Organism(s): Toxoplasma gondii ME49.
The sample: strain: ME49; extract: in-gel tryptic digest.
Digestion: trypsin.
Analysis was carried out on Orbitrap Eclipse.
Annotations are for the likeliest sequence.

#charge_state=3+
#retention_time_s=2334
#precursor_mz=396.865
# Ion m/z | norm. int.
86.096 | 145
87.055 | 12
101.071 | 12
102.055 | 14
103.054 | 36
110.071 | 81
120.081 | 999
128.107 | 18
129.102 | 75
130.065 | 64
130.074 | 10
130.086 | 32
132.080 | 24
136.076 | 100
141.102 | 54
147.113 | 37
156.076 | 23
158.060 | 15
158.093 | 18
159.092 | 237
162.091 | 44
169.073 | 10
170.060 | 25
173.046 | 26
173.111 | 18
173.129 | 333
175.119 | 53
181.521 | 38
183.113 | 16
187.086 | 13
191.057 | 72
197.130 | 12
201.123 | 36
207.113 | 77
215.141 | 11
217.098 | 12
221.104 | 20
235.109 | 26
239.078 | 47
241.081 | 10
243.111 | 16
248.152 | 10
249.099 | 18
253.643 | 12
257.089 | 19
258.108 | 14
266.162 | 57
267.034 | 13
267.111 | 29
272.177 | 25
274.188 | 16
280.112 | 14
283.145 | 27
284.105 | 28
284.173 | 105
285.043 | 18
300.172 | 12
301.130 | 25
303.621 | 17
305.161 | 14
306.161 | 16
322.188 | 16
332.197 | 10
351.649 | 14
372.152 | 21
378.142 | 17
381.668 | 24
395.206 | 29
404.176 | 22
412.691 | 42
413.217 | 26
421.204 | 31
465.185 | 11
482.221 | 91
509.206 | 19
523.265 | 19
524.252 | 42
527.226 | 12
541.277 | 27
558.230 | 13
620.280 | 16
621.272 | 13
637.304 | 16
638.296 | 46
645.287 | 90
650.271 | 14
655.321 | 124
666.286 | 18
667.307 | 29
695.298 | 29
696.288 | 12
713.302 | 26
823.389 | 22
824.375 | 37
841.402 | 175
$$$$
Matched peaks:
- 147.113: y1+
- 284.173: y2+
- 413.217: y3+
- 207.113: y3++
- 541.277: y4+
- 655.321: y5+
- 841.402: y6+
- 421.204: y6++
- 235.109: b2+
- 129.102: y1-H2O+
- 130.086: y1-NH3+
- 266.162: y2-H2O+
- 395.206: y3-H2O+
- 523.265: y4-H2O+
- 524.252: y4-NH3+
- 637.304: y5-H2O+
- 638.296: y5-NH3+
- 823.389: y6-H2O+
- 824.375: y6-NH3+
- 412.691: y6-NH3++
- 217.098: b2-H2O+
- 173.129: int(SI-CO)
- 183.113: int(SI-H2O)
- 201.123: int(SI)
- 243.111: int(NQ)
- 249.099: int(EH-H2O)
- 258.108: int(QE)
- 267.111: int(EH)
- 272.177: int(IW-CO)
- 300.172: int(IW)
- 301.130: int(WN)
- 372.152: int(NQE)
- 86.096: imm. L/I
- 87.055: imm. N
- 101.071: imm. Q
- 102.055: imm. E
- 110.071: imm. H
- 120.081: imm. F
- 159.092: imm. W
Ranked matches:
* FSIWNQEHK - 0.99
PTMs: none
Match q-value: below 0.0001
Protein: Transcription elongation factor SPT6 (SPT6, S8ESH5)
Residues: 3007-3015
Organism: Toxoplasma gondii
Neutral mass: 1187.573 Da
Order not shown by the fragments: F1-S2